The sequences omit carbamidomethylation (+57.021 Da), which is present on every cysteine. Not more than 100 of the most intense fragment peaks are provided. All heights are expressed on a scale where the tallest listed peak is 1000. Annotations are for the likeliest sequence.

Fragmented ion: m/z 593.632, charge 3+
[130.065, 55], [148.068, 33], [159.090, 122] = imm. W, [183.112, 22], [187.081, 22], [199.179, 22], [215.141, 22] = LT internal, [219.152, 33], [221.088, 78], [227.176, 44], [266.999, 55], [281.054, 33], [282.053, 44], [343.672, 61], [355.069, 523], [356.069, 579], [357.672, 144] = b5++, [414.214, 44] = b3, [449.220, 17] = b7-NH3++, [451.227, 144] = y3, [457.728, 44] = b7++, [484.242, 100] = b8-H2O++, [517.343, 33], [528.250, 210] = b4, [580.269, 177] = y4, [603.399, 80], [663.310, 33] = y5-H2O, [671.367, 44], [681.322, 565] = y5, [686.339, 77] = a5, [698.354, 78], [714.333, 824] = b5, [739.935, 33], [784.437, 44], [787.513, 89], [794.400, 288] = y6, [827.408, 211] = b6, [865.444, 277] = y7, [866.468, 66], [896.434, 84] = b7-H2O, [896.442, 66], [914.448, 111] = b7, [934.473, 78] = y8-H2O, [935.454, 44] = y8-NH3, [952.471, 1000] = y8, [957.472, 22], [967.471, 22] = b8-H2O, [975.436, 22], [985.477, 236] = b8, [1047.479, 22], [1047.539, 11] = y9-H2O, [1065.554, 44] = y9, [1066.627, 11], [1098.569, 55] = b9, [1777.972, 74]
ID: RQENWISALTEFER
Confidence in the match: 99%
Also possible: none close
PTMs: none | Theoretical neutral mass: 1777.8747 Da | Bonds covered: 9 of 13 | Neutral mass: 1777.874 Da | Order not shown by the fragments: R1-E3, F12-R14

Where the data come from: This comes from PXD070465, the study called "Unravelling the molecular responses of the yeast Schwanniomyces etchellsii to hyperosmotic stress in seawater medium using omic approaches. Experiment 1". Sample details: organism: Schwanniomyces etchellsii; strain: CECT 11406; material: yeast cells. Cleaved with trypsin. The spectra were recorded on TripleTOF 6600+.